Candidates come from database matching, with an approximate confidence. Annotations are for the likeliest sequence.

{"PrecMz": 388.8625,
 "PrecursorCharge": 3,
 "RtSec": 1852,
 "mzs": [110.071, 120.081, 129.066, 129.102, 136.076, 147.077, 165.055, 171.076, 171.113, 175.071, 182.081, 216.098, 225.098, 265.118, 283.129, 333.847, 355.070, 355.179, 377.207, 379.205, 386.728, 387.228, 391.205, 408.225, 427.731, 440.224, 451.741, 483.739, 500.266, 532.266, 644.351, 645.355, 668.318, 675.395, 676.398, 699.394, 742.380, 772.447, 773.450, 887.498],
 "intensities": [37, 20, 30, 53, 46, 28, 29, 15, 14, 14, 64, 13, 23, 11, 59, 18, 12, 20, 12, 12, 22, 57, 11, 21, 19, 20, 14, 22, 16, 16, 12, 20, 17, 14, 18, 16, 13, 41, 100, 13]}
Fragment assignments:
ion	m/z
y1 +Y	182.08
y2 +T	283.13
y6	742.38
y7²⁺ +H	440.22
y8²⁺ +S	483.74
y9²⁺ +P	532.27
y9³⁺	355.18
y2-H2O	265.12
y7-CH4SO²⁺	408.23
y8-CH4SO²⁺	451.74
y9-CH4SO²⁺	500.27
a2	171.11
internal-PSHAM(ox)K	668.32
imm(H)	110.07
imm(Y)	136.08
Top hit: TPSHAM(ox)KITY
Probability: 0.99
PTMs: oxidation on M6
Molecular formula: C51H81N13O16S
Precursor mass error: +1.0 ppm
Share of listed intensity explained: 39%
Bond coverage: 6 of 9
Observed mass: 1163.566 Da

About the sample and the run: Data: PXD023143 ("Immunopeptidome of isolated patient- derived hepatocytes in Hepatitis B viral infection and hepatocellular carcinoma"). Species: Homo sapiens. Experimental condition: extract: HLA-I bound peptides (immunoprecipitation). The experiment did not involve protease digestion of the sample. Note that the data were acquired on Orbitrap Fusion Lumos with HCD fragmentation.